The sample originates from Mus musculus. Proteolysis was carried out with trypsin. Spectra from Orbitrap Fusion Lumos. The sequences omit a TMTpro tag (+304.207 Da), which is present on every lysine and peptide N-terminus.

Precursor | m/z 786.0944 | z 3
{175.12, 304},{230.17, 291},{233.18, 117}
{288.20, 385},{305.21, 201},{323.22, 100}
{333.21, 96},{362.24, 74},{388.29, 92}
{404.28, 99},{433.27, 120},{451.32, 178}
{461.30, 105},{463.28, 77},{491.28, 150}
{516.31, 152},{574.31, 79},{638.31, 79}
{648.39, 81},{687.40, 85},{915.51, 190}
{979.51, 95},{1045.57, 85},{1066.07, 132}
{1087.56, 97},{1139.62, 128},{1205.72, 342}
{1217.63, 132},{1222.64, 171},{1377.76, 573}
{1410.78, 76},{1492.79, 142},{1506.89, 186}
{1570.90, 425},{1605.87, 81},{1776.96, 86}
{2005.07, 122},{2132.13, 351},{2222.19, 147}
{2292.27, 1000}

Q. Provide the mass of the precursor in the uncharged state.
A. It is 2355.261 Da, since (m/z − 1.00728) × 3 gives that value.

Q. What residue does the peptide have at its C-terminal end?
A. Arginine, symbol R.

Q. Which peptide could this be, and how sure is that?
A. GEM[Oxidation]LLN[Deamidated]GDKQEVEIR (0.99)

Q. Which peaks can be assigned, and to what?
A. y1 = 175.12 | y2 = 288.20 | y4 = 516.31 | y7 = 1205.72 | y9 = 1377.76 | y10 = 1492.79 | y11 = 1605.87 | b1 = 362.24 | b2 = 491.28 | b3 = 638.31 | b6 = 979.51 | b3-CH4SO = 574.31 | b4-CH4SO = 687.40 | b6-CH4SO = 915.51 | b8-CH4SO = 1087.56 | b11-CH4SO = 1776.96 | b13-CH4SO = 2005.07 | a2 = 463.28 | tag ion = 305.21

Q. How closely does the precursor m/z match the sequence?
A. Since the calculated m/z is 786.0940, the error works out to +0.5 ppm.

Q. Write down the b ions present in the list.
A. b1, b2, b3 and b6.

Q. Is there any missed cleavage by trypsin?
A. 1: after K9.

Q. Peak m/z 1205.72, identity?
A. The peak at m/z 1205.72 is y7: the last 7 residues (KQEVEIR), charge 1+.